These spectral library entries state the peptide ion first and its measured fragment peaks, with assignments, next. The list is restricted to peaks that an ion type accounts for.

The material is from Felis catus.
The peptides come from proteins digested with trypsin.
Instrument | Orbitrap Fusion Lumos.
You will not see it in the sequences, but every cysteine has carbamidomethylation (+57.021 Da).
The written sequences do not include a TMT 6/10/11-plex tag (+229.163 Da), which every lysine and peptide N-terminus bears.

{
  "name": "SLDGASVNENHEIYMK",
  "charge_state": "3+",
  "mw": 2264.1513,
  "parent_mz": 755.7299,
  "moz": [110.071,230.169,376.275,507.314,545.312,670.379,673.367,677.332,732.405,733.338,741.852,750.047,760.401,783.460,798.397,852.406,859.467,912.502,1102.552,1216.599],
  "intensity": [59.3,100.0,61.1,28.0,20.7,50.3,15.6,13.5,18.3,19.6,34.4,19.3,30.8,52.4,13.6,14.2,19.9,33.8,15.2,30.6],
  "ion": ["imm(H)","cleaved tag","y1+","y2+","b3+","y3+","b5+","b11++","a6+","b12-NH3++","b12++","precursor-NH3+++","b6+","y4+","b13++","y13-NH3++","b7+","y5+","b9+","b10+"]
}
Match probability: 90%

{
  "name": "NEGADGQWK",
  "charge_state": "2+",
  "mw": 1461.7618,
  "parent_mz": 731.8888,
  "moz": [230.169,316.216,344.212,376.274,445.258,473.253,530.277,562.353,573.316,601.314,716.338,722.879,723.375,747.432,773.360,862.455,873.422,901.418,990.516,1059.495,1087.501,1101.543,1119.564],
  "intensity": [100.0,6.9,24.3,35.2,11.9,30.3,8.6,39.8,11.9,11.1,95.3,10.4,59.3,87.9,9.4,17.0,11.9,34.6,35.1,9.3,12.9,7.0,11.0],
  "ion": ["cleaved tag","a1+","b1+","y1+","a2+","b2+","b3+","y2+","a4+","b4+","b5+","precursor-H2O++","precursor-NH3++","y4+","b6+","y5+","a7+","b7+","y7+","a8+","b8+","y8-H2O+","y8+"]
}
Match probability: 99%

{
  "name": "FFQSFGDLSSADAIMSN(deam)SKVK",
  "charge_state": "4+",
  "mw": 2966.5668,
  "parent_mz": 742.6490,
  "moz": [120.081,159.076,201.124,230.170,320.124,376.276,407.156,460.321,475.345,517.834,524.307,561.349,626.871,652.365,683.413,718.931,721.387,739.397,776.445,811.963,886.466,898.996,919.631,1058.515,1171.596],
  "intensity": [57.7,8.9,8.0,37.6,9.0,62.0,9.3,71.3,10.2,32.4,11.5,39.6,63.8,29.4,38.0,29.3,17.8,47.8,33.7,20.1,14.2,23.6,15.2,100.0,12.0],
  "ion": ["imm(F)","internal SA","internal LS","cleaved tag","internal FGD","y1+","internal SFGD","y4++","y2+","y5++","b2+","y6++","y7++","b3+","y8++","y9++","b4-H2O+","b4+","y10++","y11++","b5+","y13++","y4+","b7+","b8+"]
}
Match probability: 99%

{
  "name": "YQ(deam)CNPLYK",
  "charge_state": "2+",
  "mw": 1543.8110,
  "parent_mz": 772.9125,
  "moz": [230.170,365.238,376.276,393.233,522.275,539.339,682.307,749.475,764.400,768.353,796.349,1006.483,1023.542,1169.549],
  "intensity": [100.0,12.3,70.2,14.3,26.5,26.0,16.8,56.3,23.4,13.9,54.7,18.8,19.5,14.4],
  "ion": ["cleaved tag","a1+","y1+","b1+","b2+","y2+","b3+","y4+","precursor-NH3++","a4+","b4+","b6+","y6+","b7+"]
}
Match probability: 99%